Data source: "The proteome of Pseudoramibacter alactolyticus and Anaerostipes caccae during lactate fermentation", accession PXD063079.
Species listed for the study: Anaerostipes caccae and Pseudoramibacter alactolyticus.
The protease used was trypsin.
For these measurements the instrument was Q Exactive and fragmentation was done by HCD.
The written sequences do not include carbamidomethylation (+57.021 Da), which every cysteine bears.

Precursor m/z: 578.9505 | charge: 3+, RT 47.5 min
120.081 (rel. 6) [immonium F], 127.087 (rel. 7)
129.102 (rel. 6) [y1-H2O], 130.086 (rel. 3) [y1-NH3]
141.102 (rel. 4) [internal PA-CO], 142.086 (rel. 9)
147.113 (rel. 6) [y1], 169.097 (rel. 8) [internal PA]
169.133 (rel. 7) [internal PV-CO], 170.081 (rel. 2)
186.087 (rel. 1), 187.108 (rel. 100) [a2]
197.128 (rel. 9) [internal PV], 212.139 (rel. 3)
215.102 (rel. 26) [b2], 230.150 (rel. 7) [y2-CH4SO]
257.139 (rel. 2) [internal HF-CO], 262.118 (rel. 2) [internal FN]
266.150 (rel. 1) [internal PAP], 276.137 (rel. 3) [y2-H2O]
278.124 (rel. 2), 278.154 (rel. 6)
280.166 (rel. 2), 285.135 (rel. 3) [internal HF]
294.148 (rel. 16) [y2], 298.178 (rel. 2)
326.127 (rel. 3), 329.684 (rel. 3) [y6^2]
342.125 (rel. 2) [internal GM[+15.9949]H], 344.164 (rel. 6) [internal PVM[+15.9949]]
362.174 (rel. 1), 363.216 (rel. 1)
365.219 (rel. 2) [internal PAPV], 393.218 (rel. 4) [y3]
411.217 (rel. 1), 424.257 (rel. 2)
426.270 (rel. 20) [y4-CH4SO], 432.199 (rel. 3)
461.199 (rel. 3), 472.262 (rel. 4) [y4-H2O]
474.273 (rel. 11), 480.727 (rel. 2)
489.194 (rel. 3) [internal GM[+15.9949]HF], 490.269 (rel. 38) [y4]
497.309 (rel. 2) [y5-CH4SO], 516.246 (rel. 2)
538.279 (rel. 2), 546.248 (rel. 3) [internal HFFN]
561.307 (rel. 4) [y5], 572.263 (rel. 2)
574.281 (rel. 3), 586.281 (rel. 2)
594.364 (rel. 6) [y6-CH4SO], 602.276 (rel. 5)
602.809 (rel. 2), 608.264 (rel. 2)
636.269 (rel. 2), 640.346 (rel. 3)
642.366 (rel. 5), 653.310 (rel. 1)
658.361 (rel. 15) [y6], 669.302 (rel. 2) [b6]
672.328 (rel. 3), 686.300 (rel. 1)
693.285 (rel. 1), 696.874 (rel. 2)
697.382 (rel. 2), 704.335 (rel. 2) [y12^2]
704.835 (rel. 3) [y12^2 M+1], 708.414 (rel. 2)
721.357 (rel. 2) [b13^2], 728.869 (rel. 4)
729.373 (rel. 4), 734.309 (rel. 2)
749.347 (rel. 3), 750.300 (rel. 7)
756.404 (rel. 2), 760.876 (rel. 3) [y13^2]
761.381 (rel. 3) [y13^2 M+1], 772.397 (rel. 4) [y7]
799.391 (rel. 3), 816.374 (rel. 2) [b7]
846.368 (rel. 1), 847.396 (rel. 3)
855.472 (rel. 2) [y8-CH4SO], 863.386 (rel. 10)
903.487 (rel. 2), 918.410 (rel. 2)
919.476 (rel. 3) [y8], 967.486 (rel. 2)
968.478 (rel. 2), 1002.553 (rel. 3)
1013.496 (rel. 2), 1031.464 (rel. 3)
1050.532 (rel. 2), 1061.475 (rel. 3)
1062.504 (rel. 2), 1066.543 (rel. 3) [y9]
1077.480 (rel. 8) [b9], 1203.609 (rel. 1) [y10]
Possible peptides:
1. DVIGM[+15.9949]HFFNPAPVM[+15.9949]K, probability 0.99
Modifications: oxidation on M5 and oxidation on M14; Theoretical neutral mass: 1733.8269 Da; Error: +1.6 ppm; Share of listed intensity explained: 68%; Bond coverage: 12 of 14; Protein: 3-hydroxybutyryl-CoA dehydrogenase (HMP0721_1665, E6MHW0); Protein positions: 132-146; Taxon: Pseudoramibacter alactolyticus; Observed mass: 1733.830 Da; Residues the ladder does not order: D1-V2, G4-M5